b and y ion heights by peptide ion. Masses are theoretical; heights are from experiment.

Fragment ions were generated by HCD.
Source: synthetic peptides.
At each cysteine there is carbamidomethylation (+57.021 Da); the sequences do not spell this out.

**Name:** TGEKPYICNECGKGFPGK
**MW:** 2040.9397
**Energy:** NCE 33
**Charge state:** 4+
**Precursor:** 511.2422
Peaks
147.113;62.1 y1
159.076;38.9 b2
204.134;21.7 y2
301.187;100.0 y3
425.716;10.8 y8^2
448.255;38.6 y4
490.237;16.0 y9^2
505.277;36.0 y5
513.267;11.4 b5
542.918;12.9 y14^3
547.258;42.1 y10^2
627.274;61.7 y11^2
647.638;29.4 y17^3
676.330;53.2 b6
683.816;24.4 y12^2
813.874;81.2 y14^2
850.424;19.8 y8

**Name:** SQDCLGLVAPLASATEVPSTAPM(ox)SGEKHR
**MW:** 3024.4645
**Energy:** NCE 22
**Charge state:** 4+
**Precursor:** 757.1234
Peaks
175.119;1.3 y1
216.098;6.0 b2
312.178;1.2 y2
331.125;2.8 b3
438.547;7.8 y12^3
471.570;0.7 y13^3
479.232;2.5 y8^2
491.155;2.5 b4
548.267;1.1 y15^3
565.275;1.7 y10^2
604.240;8.1 b5
608.791;1.9 y11^2
624.635;0.7 y18^3
626.337;0.8 y5
657.317;100.0 y12^2
661.261;5.4 b6
694.681;66.5 y20^3
706.851;26.9 y13^2
713.369;2.4 y6
718.360;24.8 y21^3
751.383;8.6 y22^3
771.372;24.1 y14^2
774.345;24.3 b7
808.085;1.1 y24^3
821.896;63.0 y15^2
857.415;22.5 y16^2
873.413;39.6 b8
900.931;41.3 y17^2
936.449;27.3 y18^2
937.465;12.8 y27^3
944.451;36.6 b9
957.457;4.1 y8
992.991;7.4 y19^2
1028.494;0.9 y9
1041.503;41.2 b10
1041.518;41.2 y20^2
1077.036;5.4 y21^2
1126.571;2.1 y22^2
1154.587;3.8 b11
1225.625;2.7 b12
1312.657;0.7 b13
1313.627;3.7 y12
1383.694;1.0 b14

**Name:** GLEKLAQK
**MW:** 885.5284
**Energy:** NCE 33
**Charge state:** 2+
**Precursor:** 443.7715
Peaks
147.113;100.0 y1
171.113;84.8 b2
275.171;8.9 y2
300.155;10.9 b3
346.208;29.0 y3
358.719;15.9 y6^2
459.293;40.0 y4
541.334;15.6 b5
587.388;45.8 y5
612.372;27.5 b6
716.430;79.7 y6

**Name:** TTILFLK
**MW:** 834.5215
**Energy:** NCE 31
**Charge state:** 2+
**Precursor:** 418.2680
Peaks
147.113;63.7 y1
203.103;57.3 b2
260.197;75.0 y2
316.187;3.1 b3
317.220;1.1 y5^2
407.265;83.0 y3
429.271;1.6 b4
520.349;100.0 y4
633.433;97.5 y5
734.481;32.9 y6

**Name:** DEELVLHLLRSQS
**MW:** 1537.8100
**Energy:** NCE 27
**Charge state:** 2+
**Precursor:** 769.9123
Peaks
234.108;3.2 y2
245.077;19.8 b2
321.140;5.0 y3
374.119;64.9 b3
420.738;11.1 y7^2
477.242;25.8 y4
487.203;72.3 b4
526.814;13.7 y9^2
583.356;21.2 y10^2
586.272;45.2 b5
590.326;39.7 y5
609.846;23.4 b10^2
647.878;24.2 y11^2
653.362;8.0 b11^2
699.356;16.9 b6
703.410;62.3 y6
712.399;26.2 y12^2
717.391;56.7 b12^2
836.415;23.5 b7
840.469;100.0 y7
949.499;20.4 b8
953.553;81.8 y8
1052.621;28.7 y9
1062.583;13.1 b9
1165.705;4.4 y10
1218.684;4.5 b10
1305.716;1.9 b11

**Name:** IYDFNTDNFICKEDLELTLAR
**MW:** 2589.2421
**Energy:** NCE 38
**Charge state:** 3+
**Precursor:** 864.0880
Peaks
175.119;50.8 y1
246.156;21.5 y2
277.155;31.1 b2
359.240;22.2 y3
392.182;45.3 b3
460.288;33.8 y4
573.372;61.5 y5
594.335;6.2 y10^2
674.350;15.9 y11^2
702.414;35.4 y6
730.893;5.2 y12^2
804.427;8.7 y13^2
815.499;75.0 y7
861.448;8.6 y14^2
918.962;4.9 y15^2
930.525;60.1 y8
1026.507;6.3 y17^2
1059.568;70.1 y9
1157.555;5.8 y19^2
1187.663;42.5 y10
1347.694;100.0 y11
1460.778;43.0 y12
1607.846;15.0 y13

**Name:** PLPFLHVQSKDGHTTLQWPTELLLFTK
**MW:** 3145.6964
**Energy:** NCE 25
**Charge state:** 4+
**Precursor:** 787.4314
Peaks
147.113;4.4 y1
211.144;86.5 b2
248.160;6.1 y2
308.197;1.3 b3
353.208;1.4 b6^2
395.229;9.2 y3
508.313;6.4 y4
531.316;62.7 y9^2
553.626;1.5 b15^3
568.349;1.6 b5
591.321;4.2 b16^3
621.397;5.3 y5
624.355;15.8 y10^2
634.007;25.0 b17^3
688.385;2.6 y11^2
696.034;24.7 b18^3
705.408;1.8 b6
728.385;7.9 b19^3
734.481;6.1 y6
762.067;1.9 b20^3
779.412;7.4 b14^2
781.750;5.0 y20^3
805.081;2.3 b21^3
829.936;2.3 b15^2
842.776;3.3 b22^3
860.459;3.2 y22^3
863.524;7.7 y7
880.471;3.3 b23^3
886.478;5.3 b16^2
898.153;2.1 y23^3
943.015;2.2 y16^2
950.507;35.6 b17^2
964.571;9.3 y8
979.527;100.0 y25^3
1017.222;2.2 y26^3
1043.547;21.2 b18^2
1061.624;57.6 y9
1247.703;14.0 y10
1375.762;3.9 y11
1376.745;3.4 b24^2

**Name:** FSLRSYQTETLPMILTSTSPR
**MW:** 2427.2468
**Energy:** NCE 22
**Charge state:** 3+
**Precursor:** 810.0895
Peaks
272.172;7.8 y2
359.204;13.0 y3
460.251;7.7 y4
547.283;19.9 y5
551.800;80.6 y10^2
556.772;5.6 b9^2
607.296;28.9 b10^2
608.342;6.9 y11^2
648.331;30.0 y6
663.838;17.0 b11^2
754.388;25.4 b6
761.415;25.3 y7
777.885;9.0 b13^2
834.427;20.4 b14^2
874.499;10.5 y8
882.447;13.6 b7
890.969;7.3 b15^2
941.493;7.2 b16^2
1005.540;6.2 y9
1079.048;3.6 b19^2
1102.593;100.0 y10
1112.537;5.2 b9
1213.585;8.8 b10
1326.669;47.4 b11

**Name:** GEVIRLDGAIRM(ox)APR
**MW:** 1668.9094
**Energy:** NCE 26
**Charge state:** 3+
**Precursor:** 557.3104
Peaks
175.119;4.0 y1
187.071;6.9 b2
272.172;1.7 y2
286.140;4.6 b3
343.209;1.8 y3
444.248;100.0 y8^2
456.251;1.1 b9^2
490.244;1.6 y4
501.761;1.8 y9^2
555.325;1.7 b5
558.303;11.7 y10^2
590.844;3.6 b11^2
664.361;1.8 b12^2
699.880;4.4 b13^2
748.406;1.3 b14^2
783.436;27.2 b7
911.495;1.7 b9
1024.579;0.6 b10

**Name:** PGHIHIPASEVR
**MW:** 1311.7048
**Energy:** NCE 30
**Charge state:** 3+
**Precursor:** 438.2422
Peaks
155.081;4.3 b2
175.119;7.4 y1
271.645;38.9 b5^2
274.187;13.2 y2
292.140;7.6 b3
328.187;21.1 b6^2
329.680;90.4 y6^2
376.714;1.4 b7^2
386.222;2.9 y7^2
403.230;1.7 y3
405.224;12.5 b4
412.232;1.6 b8^2
454.751;0.9 y8^2
455.748;0.7 b9^2
490.262;20.4 y4
511.293;1.6 y9^2
520.270;0.9 b10^2
542.283;67.3 b5
561.299;21.5 y5
579.823;3.0 y10^2
608.333;8.3 y11^2
655.367;18.2 b6
658.352;100.0 y6
771.436;2.7 y7
908.495;2.4 y8

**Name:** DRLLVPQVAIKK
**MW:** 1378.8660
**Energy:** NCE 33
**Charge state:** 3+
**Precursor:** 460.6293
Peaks
147.113;39.4 y1
249.655;0.8 b4^2
272.135;3.7 b2
275.208;15.1 y2
279.702;2.6 y5^2
347.716;4.8 b6^2
385.219;17.1 b3
388.292;7.6 y3
392.258;50.6 y7^2
411.745;2.7 b7^2
459.329;27.0 y4
498.303;80.7 b4
558.397;27.6 y5
597.372;100.0 b5
686.456;9.1 y6
694.425;0.9 b6
783.509;24.2 y7
822.483;11.3 b7

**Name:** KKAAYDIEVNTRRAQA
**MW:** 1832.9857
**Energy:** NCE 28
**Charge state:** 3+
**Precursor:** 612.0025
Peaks
129.102;28.2 b2^2
257.197;9.9 b2
328.234;3.1 b3
399.271;1.9 b4
445.252;0.8 y4
458.260;7.4 y8^2
562.335;0.9 b5
579.323;14.2 y10^2
636.836;5.6 y11^2
677.362;3.2 b6
718.368;11.0 y12^2
753.887;21.5 y13^2
789.405;100.0 y14^2
853.453;50.5 y15^2
919.488;2.2 b8

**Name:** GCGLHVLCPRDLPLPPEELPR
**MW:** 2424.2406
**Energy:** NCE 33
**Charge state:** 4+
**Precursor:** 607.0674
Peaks
175.119;3.7 y1
218.059;1.6 b2
272.172;3.8 y2
275.081;6.1 b3
370.701;25.8 y6^2
385.256;7.1 y3
419.227;73.0 y7^2
422.534;3.0 b11^3
460.229;0.8 b12^3
514.298;15.5 y4
525.224;9.2 b5
601.326;5.4 y15^3
624.292;11.6 b6
633.298;19.5 b11^2
643.341;15.4 y5
689.840;69.7 b12^2
737.376;5.9 b7
738.366;37.9 b13^2
740.394;100.0 y6
794.908;64.1 b14^2
837.446;19.1 y7
897.407;4.7 b8